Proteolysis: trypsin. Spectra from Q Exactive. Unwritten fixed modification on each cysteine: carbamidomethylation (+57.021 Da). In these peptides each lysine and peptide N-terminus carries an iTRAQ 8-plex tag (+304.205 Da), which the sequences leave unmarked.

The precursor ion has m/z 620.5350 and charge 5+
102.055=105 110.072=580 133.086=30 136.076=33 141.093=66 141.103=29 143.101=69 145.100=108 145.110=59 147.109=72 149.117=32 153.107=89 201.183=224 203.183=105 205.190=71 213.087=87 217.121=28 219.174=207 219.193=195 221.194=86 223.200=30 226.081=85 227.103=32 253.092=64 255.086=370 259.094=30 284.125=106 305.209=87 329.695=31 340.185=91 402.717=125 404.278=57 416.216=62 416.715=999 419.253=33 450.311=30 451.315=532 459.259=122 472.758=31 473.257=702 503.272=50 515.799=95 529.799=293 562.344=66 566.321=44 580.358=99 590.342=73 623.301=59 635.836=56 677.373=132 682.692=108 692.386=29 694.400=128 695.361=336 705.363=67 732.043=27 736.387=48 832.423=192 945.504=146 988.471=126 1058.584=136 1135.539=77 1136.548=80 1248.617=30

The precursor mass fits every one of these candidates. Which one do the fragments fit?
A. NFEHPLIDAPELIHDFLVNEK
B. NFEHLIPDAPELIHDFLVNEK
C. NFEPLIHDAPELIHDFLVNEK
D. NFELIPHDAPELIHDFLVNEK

Choice B (NFEHLIPDAPELIHDFLVNEK). The b and y ion matches total 10 for A, 14 for B, 8 for C and 8 for D.

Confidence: high, 99%
Fragment annotation: 102.055 [immonium E] | 110.072 [immonium H] | 213.087 [internal PD] | 227.103 [internal PE] | 253.092 [internal HD] | 284.125 [internal PDA] | 305.209 [tag ion] | 340.185 [internal PEL] | 416.715 [b4^2] | 419.253 [b1] | 451.315 [y1] | 473.257 [b5^2] | 529.799 [b6^2] | 562.344 [y2-H2O] | 566.321 [b2] | 580.358 [y2] | 623.301 [internal PDAPEL] | 635.836 [b8^2] | 677.373 [y3-NH3] | 682.692 [b15^3] | 694.400 [y3] | 695.361 [b3] | 832.423 [b4] | 945.504 [b5] | 1058.584 [b6]